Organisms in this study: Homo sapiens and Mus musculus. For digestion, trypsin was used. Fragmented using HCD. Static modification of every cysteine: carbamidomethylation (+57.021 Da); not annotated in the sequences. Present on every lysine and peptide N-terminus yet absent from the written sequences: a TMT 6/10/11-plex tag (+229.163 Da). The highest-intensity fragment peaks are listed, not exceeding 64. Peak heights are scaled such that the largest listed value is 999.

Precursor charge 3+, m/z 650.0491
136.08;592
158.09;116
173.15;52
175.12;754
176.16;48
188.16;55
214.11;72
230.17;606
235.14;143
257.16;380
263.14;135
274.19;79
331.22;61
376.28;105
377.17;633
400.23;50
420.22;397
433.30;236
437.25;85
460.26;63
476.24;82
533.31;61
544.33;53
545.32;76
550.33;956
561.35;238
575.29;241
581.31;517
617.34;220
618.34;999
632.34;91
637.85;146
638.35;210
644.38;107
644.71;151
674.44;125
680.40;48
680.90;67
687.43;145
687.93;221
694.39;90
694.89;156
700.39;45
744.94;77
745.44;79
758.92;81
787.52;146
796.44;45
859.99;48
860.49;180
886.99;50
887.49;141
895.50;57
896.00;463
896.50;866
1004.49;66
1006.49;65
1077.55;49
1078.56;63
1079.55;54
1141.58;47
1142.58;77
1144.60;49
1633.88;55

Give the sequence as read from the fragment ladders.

With a charge of 3+, the precursor at m/z 650.0491 amounts to 1947.125 Da as a neutral molecule.

From a start of water plus a proton (19.018), the y ions read from the C-terminal end:
y1 376.28: +357.26 = K(+229.16)
y2 433.30: +57.02 = G
y3 561.35: +128.05 = Q
y4 674.44: +113.09 = L/I
y5 787.52: +113.08 = L/I
Difference between MH+ and the last y ion: 1160.61 = a gap that this step does not resolve

b series | from N-terminus | start H+ (1.007):
b1 331.22: +330.21 = T with the terminal +229.16
b2 460.26: +129.04 = E
b3 575.29: +115.03 = D

From b 575.29, y 787.52 and the neutral mass: 586.33 = a gap that this step does not resolve

Reading, N- to C-terminus: TED(586.33 Da)LLQGK (unresolved stretches are given as masses). I and L are not distinguished.

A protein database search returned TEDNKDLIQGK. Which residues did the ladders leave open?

- NK[+229.1629]D: calculated 586.328, observed 586.33
Calculated mass 1947.125 Da; observed 1947.125 Da.

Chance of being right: 0.99
Marked peaks: cleaved tag 230.17; b1 331.22; y1 376.28; y2 433.30; b2 460.26; y3-NH3 544.33; y3 561.35; b3 575.29; b6²⁺ 581.31; b7²⁺ 637.85; b7²⁺+i 638.35; precursor-NH3³⁺ 644.38; precursor-NH3³⁺+i 644.71; y4 674.44; y8²⁺ 687.43; y8²⁺+i 687.93; b8²⁺ 694.39; y9²⁺ 744.94; y9²⁺+i 745.44; y5 787.52; b6-NH3 1144.60